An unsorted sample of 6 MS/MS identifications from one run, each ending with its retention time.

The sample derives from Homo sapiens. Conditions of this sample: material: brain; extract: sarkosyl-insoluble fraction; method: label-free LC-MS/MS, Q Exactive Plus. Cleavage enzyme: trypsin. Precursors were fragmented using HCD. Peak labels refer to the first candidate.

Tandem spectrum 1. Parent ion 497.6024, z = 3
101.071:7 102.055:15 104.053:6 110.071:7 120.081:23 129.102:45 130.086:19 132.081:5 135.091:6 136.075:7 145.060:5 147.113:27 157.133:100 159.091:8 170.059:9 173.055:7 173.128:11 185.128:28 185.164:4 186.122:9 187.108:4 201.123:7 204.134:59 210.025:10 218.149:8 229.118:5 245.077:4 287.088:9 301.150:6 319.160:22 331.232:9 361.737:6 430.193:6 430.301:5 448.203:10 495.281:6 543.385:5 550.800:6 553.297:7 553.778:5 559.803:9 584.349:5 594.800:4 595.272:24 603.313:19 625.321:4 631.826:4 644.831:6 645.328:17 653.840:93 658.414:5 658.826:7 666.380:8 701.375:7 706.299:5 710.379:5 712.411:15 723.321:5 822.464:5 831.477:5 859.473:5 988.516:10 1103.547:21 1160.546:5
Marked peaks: imm. Q 101.071 | imm. E 102.055 | imm. F 120.081 | y(1)-H2O 129.102 | y(1)-NH3 130.086 | internal-DG-CO 145.060 | y(1) 147.113 | a(2) 157.133 | internal-DG 173.055 | internal-TV-CO 173.128 | b(2) 185.128 | y(2)-H2O 186.122 | y(2)-NH3 187.108 | internal-TV 201.123 | y(2) 204.134 | internal-ED 245.077 | y(3)-H2O 301.150 | y(3) 319.160 | y(4)-H2O 430.193 | y(4) 448.203 | y(9)²⁺ 553.778 | y(10)-NH3²⁺ 594.800 | y(5) 595.272 | y(10)²⁺ 603.313 | y(11)-H2O²⁺ 644.831 | y(11)-NH3²⁺ 645.328 | y(11)²⁺ 653.840 | y(12)-H2O²⁺ 701.375 | y(6)-NH3 706.299 | y(12)²⁺ 710.379
Call: ALTVRNLQFEDGK (confident, 99%)
tR = 96.9 min

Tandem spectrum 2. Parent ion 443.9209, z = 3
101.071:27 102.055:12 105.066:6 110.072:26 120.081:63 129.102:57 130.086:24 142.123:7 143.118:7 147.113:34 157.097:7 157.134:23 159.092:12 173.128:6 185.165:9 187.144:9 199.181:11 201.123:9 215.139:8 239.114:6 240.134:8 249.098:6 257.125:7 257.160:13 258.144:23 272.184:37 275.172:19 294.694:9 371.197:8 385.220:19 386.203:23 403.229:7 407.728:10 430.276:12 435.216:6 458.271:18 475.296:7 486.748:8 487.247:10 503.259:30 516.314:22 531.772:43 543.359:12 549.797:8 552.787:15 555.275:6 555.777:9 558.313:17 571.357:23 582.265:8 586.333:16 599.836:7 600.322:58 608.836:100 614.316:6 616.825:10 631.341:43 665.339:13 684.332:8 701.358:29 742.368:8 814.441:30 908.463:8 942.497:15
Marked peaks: imm. Q 101.071 | y(1)-H2O 129.102 | y(1)-NH3 130.086 | y(1) 147.113 | internal-SL-CO 173.128 | a(2) 187.144 | internal-SL 201.123 | b(2) 215.139 | internal-QQ 257.125 | y(2)-H2O 257.160 | y(2)-NH3 258.144 | y(2) 275.172 | y(6)-H2O²⁺ 371.197 | y(3)-H2O 385.220 | y(3)-NH3 386.203 | y(3) 403.229 | b(7)²⁺ 407.728 | a(4) 430.276 | b(4) 458.271 | y(4) 516.314 | a(5) 543.359 | y(9)-NH3²⁺ 549.797 | y(9)²⁺ 558.313 | b(5) 571.357 | y(10)-H2O²⁺ 599.836 | y(10)-NH3²⁺ 600.322 | y(10)²⁺ 608.836 | y(5)-NH3 614.316 | y(5) 631.341 | y(6)-NH3 742.368 | b(7) 814.441 | y(8)-NH3 942.497
Call: ITRSLQDLQQK (confident, 99%)
tR = 43.2 min

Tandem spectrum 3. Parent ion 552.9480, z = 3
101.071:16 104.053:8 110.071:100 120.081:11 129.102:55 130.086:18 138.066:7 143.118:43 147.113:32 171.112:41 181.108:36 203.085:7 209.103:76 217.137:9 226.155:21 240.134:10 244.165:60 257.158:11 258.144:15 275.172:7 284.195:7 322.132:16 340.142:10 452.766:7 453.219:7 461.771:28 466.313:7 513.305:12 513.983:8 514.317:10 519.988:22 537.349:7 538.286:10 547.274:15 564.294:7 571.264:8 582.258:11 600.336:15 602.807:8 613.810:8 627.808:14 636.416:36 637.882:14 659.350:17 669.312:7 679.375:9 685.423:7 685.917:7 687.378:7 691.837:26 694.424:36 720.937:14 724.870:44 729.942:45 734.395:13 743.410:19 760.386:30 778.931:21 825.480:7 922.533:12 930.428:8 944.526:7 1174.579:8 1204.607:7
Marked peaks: imm. Q 101.071 | imm. M 104.053 | imm. H 110.071 | y(1)-H2O 129.102 | y(1)-NH3 130.086 | y(1) 147.113 | a(2) 181.108 | internal-AM 203.085 | b(2) 209.103 | y(2)-NH3 258.144 | y(2) 275.172 | b(3)-H2O 322.132 | b(3) 340.142 | y(9)²⁺ 538.286 | precursor-NH3³⁺ 547.274 | b(10)²⁺ 571.264 | y(10)²⁺ 602.807 | b(11)²⁺ 627.808 | y(11)²⁺ 659.350 | b(12)²⁺ 691.837 | y(12)²⁺ 724.870 | y(13)²⁺ 760.386 | y(8) 944.526 | y(10) 1204.607
Call: HAMLEMNARSLQQK (confident, 99%)
tR = 67.4 min

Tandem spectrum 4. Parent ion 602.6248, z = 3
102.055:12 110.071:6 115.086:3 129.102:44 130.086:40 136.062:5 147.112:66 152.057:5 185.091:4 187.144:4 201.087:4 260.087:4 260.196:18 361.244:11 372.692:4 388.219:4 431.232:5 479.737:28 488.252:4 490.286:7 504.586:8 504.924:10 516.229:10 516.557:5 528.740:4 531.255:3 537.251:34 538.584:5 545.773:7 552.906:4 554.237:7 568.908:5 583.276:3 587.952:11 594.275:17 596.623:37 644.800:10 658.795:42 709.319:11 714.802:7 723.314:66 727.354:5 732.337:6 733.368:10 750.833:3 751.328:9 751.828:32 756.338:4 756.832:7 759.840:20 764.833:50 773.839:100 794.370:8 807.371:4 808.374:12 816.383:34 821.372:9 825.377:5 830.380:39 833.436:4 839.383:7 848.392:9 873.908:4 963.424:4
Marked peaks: imm. E 102.055 | y(1)-H2O 129.102 | y(1)-NH3 130.086 | y(1) 147.112 | y(2) 260.196 | y(3) 361.244 | b(7)²⁺ 372.692 | b(9)²⁺ 479.737 | y(4) 490.286 | b(10)-NH3²⁺ 528.740 | b(5) 531.255 | b(10)²⁺ 537.251 | b(11)²⁺ 594.275 | precursor-H2O³⁺ 596.623 | b(12)²⁺ 658.795 | b(13)-NH3²⁺ 714.802 | b(13)²⁺ 723.314 | b(7)-NH3 727.354 | y(6) 733.368 | b(14)-H2O²⁺ 764.833 | b(14)²⁺ 773.839 | y(15)-H2O²⁺ 816.383 | b(15)-H2O²⁺ 821.372 | y(15)²⁺ 825.377 | b(15)²⁺ 830.380 | y(7) 848.392 | y(8) 963.424
Call: RGETSGRVDDNEETIK (confident, 99%)
tR = 17.8 min

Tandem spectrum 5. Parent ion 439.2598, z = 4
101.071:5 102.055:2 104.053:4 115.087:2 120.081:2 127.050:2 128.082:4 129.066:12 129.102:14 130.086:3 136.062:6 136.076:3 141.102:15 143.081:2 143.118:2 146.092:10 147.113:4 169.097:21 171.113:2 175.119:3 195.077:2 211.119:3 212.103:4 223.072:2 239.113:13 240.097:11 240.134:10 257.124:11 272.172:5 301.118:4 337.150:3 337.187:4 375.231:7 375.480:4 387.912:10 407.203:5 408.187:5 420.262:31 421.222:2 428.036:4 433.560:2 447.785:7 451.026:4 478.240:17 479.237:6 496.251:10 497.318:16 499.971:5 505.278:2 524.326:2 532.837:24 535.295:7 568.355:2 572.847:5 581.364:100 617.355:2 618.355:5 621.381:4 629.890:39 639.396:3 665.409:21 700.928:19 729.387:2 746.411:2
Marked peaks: a(1) 101.071 | internal-AA-CO 115.087 | internal-PA-CO 141.102 | internal-AA 143.081 | internal-AV-CO 143.118 | internal-PA 169.097 | internal-AV 171.113 | y(1) 175.119 | b(2)-H2O 239.113 | b(2)-NH3 240.097 | internal-PAA 240.134 | b(2) 257.124 | y(2) 272.172 | b(3)-NH3 337.150 | internal-PAAP 337.187 | y(15)⁴⁺ 375.231 | y(15)⁴⁺ M+1 375.480 | y(11)³⁺ 387.912 | b(4)-H2O 407.203 | b(4)-NH3 408.187 | y(12)³⁺ 420.262 | y(8)²⁺ 447.785 | b(5)-H2O 478.240 | b(5) 496.251 | y(9)²⁺ 497.318 | y(15)³⁺ 499.971 | internal-PAAPPA 505.278 | y(10)-NH3²⁺ 524.326 | y(10)²⁺ 532.837 | y(5) 568.355 | y(11)-NH3²⁺ 572.847 | y(11)²⁺ 581.364 | y(12)-NH3²⁺ 621.381 | y(12)²⁺ 629.890 | y(6) 639.396 | y(13)²⁺ 665.409 | y(14)²⁺ 700.928
Call: QQPAAPPAVVRAPAKPR (confident, 99%)
tR = 49.3 min

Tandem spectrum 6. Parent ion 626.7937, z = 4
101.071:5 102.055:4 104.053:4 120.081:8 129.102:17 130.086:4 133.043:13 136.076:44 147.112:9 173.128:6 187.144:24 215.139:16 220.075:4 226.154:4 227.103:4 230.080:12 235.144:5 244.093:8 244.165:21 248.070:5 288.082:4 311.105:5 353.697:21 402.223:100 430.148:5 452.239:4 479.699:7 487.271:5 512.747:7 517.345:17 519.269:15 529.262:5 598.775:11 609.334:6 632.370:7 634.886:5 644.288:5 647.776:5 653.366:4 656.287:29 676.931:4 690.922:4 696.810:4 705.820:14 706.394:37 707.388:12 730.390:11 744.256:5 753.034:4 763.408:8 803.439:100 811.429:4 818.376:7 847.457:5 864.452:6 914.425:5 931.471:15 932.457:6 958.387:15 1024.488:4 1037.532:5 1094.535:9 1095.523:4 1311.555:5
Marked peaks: imm. M 104.053 | y(1)-H2O 129.102 | y(1)-NH3 130.086 | a(1) 133.043 | imm. Y 136.076 | y(1) 147.112 | a(2) 220.075 | b(2) 248.070 | internal-DGD 288.082 | y(8)²⁺ 512.747 | y(4) 517.345 | y(10)²⁺ 598.775 | y(5) 632.370 | y(11)-NH3²⁺ 647.776 | y(11)²⁺ 656.287 | y(12)-H2O²⁺ 696.810 | y(12)²⁺ 705.820 | y(19)³⁺ 753.034 | y(6) 763.408 | b(7) 818.376 | y(7) 864.452 | b(8)-NH3 914.425 | b(8) 931.471 | y(8) 1024.488 | b(9) 1094.535 | y(11) 1311.555
Call: C[+57.0215]SVIRDSLYVDGDC[+57.0215]TMDIRTK (confident, 99%)
tR = 118.0 min